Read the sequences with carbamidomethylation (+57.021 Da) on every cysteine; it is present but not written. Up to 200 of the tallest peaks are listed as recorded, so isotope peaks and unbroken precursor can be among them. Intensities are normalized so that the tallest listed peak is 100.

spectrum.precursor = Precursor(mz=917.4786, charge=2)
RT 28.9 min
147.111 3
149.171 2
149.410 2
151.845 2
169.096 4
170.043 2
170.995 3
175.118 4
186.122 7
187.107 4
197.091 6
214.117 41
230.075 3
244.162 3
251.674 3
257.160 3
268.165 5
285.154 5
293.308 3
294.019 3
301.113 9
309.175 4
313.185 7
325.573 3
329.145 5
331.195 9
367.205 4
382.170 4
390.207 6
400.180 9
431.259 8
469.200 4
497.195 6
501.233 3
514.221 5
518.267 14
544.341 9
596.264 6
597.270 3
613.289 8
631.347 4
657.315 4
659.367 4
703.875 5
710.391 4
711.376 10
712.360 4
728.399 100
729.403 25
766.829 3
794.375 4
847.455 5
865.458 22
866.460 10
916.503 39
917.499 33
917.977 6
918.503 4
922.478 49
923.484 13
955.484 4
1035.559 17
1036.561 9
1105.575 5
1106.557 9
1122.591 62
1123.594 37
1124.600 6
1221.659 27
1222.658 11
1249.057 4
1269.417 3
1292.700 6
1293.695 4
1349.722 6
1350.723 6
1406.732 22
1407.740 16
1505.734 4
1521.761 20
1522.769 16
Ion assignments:
m/z 175.118: y1 +R
m/z 390.207: y4 +SGA
m/z 518.267: y6 +GA
m/z 631.347: y7 +L
m/z 728.399: y8 +P
m/z 865.458: y9 +H
m/z 922.478: y10 +G
m/z 1035.559: y11 +L
m/z 1122.591: y12 +S
m/z 1221.659: y13 +V
m/z 1292.700: y14 +A
m/z 1349.722: y15 +G
m/z 1406.732: y16 +G
m/z 703.875: y16^2
m/z 1521.761: y17 +N(deam)
m/z 214.117: b2 +VN
m/z 313.185: b3 +V
m/z 613.289: b7
m/z 712.360: b8 +V
m/z 1106.557: b12
m/z 501.233: y6-NH3
m/z 710.391: y8-H2O
m/z 711.376: y8-NH3
m/z 847.455: y9-H2O
m/z 1105.575: y12-NH3
m/z 197.091: b2-NH3
m/z 596.264: b7-NH3
m/z 186.122: a2
m/z 169.096: internal-VS-H2O
m/z 187.107: internal-VS
m/z 230.075: internal-N(deam)GG
m/z 268.165: internal-PLG
m/z 285.154: internal-GGAV
m/z 301.113: internal-N(deam)GGA
m/z 329.145: internal-NVN(deam)
m/z 597.270: b7-NH3 13C
m/z 729.403: y8 13C
m/z 866.460: y9 13C
m/z 923.484: y10 13C
m/z 1036.561: y11 13C
m/z 1123.594: y12 13C
m/z 1124.600: y12 13C2
m/z 1222.658: y13 13C
m/z 1293.695: y14 13C
m/z 1350.723: y15 13C
m/z 1407.740: y16 13C
m/z 1522.769: y17 13C
Peptide matches:
1) VNVN(deam)GGAVSLGHPLGASGAR (99%)
Monoisotopic mass: 1832.9493 Da
Precursor error: -3.6 ppm
Explained intensity: 76%
Bond coverage: 15 of 19
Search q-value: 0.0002
Species: Flavobacterium johnsoniae
Precursor neutral mass: 1832.943 Da
Order not shown by the fragments: V1-N2, G15-A16, S17-A19

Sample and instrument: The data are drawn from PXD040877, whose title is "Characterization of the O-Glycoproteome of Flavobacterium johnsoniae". Sample source (organism): Flavobacterium johnsoniae UW101. The sample: strain: UW101; material: soluble fraction; extract: SDS-PAGE gel bands, trypsin digest. Protease for the digest: trypsin. Instrument for these spectra: Orbitrap Fusion Lumos.